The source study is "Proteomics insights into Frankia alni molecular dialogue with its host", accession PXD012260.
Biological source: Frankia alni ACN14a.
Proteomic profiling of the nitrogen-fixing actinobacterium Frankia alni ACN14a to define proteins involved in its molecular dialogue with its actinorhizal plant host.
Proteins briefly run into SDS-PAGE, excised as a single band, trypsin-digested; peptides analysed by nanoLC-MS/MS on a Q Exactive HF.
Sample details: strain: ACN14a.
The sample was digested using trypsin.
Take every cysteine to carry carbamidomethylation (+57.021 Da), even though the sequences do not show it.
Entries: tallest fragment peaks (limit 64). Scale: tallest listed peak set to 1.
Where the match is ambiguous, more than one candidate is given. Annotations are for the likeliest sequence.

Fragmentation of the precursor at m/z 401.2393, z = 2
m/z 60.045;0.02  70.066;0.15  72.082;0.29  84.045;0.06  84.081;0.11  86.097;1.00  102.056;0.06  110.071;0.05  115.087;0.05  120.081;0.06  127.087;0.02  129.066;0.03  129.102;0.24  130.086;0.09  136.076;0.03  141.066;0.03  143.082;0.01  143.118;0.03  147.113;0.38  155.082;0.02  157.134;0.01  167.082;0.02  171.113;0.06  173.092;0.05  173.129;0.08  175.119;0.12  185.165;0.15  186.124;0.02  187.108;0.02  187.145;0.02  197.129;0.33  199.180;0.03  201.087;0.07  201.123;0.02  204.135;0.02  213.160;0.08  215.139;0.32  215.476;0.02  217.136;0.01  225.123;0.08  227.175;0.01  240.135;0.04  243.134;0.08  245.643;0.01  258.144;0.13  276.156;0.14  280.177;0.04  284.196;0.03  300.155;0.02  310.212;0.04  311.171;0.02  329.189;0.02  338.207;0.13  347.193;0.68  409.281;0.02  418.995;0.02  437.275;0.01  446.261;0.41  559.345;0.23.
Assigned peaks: 147.113: y1, 276.156: y2, 347.193: y3, 446.261: y4, 559.345: y5, 280.177: y5^2, 243.134: b2, 129.102: y1-18, 130.086: y1-17, 258.144: y2-18, 225.123: b2-18, 338.207: b3-18, 437.275: b4-18, 102.056: a1, 215.139: a2, 143.118: int(VA-28), 171.113: int(VA), 173.092: int(AE-28), 185.165: int(LV-28), 199.180: int(LL-28), 201.087: int(AE), 213.160: int(LV), 227.175: int(LL), 284.196: int(LVA), 300.155: int(VAE), 72.082: imm(V), 84.045: imm(E-18), 84.081: imm(K-17), 86.097: imm(L/I)
Best hit: ELLVAEK (almost certain)
Error: -0.4 ppm
Explained intensity: 79%
Cleavages seen: 5 of 6
Precursor neutral mass: 800.464 Da